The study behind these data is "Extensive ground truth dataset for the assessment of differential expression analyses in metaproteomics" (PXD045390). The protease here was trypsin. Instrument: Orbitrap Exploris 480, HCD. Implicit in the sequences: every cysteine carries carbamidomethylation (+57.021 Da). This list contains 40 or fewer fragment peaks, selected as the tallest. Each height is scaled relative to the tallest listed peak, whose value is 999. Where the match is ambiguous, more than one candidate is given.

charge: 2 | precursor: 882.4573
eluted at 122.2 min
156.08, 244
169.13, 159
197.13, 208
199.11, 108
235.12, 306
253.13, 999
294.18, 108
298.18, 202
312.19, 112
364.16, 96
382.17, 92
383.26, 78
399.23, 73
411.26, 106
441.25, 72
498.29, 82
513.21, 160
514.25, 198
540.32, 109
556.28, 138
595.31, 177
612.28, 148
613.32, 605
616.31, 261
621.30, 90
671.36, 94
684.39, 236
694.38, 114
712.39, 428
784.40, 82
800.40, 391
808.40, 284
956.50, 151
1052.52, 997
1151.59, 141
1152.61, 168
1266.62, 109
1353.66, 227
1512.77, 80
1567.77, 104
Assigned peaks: 156.08 (y1 +H); 253.13 (y2 +P); 382.17 (y3 +E); 513.21 (y4 +M); 612.28 (y5 +V); 808.40 (y7 +PV); 1052.52 (y9 +PF); 1151.59 (y10 +V); 1266.62 (y11 +D); 1353.66 (y12 +S); 1567.77 (y14 +TL); 784.40 (y14++); 197.13 (b2 +VP); 298.18 (b3 +T); 411.26 (b4 +L); 498.29 (b5 +S); 613.32 (b6 +D); 712.39 (b7 +V); 956.50 (b9 +PF); 235.12 (y2-H2O); 364.16 (y3-H2O); 595.31 (b6-H2O); 694.38 (b7-H2O); 169.13 (a2); 383.26 (a4); 684.39 (a7); 199.11 (internal PT); 294.18 (internal PTL-H2O); 312.19 (internal PTL); 441.25 (internal VPFP); 514.25 (internal PTLSD); 540.32 (internal PFPVV); 556.28 (internal PVVME); 671.36 (internal PFPVVM)
Interpretation: VPTLSDVPFPVVMEPH
Chance of being right: 99%
Also possible: -
PTMs: none | Molecular formula: C82H126N18O23S | Backbone bonds with an ion: 12 of 15 | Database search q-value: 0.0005 | Measured neutral mass: 1762.900 Da | Order taken from the database: V1-P2, P8-F9, P10-V11